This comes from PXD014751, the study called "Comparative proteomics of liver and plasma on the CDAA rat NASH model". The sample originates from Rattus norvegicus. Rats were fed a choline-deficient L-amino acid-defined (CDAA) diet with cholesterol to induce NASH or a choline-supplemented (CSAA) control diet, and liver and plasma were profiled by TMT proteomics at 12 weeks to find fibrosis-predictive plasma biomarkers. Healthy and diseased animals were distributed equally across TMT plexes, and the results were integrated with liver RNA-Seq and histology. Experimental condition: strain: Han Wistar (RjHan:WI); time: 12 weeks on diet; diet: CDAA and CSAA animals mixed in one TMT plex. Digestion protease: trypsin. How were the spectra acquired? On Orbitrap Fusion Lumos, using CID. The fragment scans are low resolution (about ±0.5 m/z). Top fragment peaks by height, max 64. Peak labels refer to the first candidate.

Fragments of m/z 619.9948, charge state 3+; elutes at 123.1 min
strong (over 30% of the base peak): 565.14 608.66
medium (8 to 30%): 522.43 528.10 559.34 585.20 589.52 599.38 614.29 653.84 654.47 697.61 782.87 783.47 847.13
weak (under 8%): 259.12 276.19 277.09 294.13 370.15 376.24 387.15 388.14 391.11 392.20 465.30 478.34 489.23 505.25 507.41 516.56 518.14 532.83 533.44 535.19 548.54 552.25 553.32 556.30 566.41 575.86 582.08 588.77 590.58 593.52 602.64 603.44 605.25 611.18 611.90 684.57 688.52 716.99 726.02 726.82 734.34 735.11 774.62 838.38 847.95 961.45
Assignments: 552.25 y5 | 532.83 b5++ | 589.52 b6++ | 653.84 b7++ | 697.61 b8++ | 726.02 b9++ | 782.87 b10++ | 847.13 b11++ | 535.19 y5-NH3 | 559.34 a1 | 614.29 p-H2O+++
Assignment: (tmt)-K(tmt)YNAELESGNQF, probability 0.99
Modified residues: a TMT 6/10/11-plex tag on the N-terminus and a TMT 6/10/11-plex tag on K1 | Molecular formula: C77[13C]8H130N18[15N]2O26 | Monoisotopic mass: 1856.9674 Da | Share of listed intensity explained: 33% | Backbone bonds with an ion: 7 of 11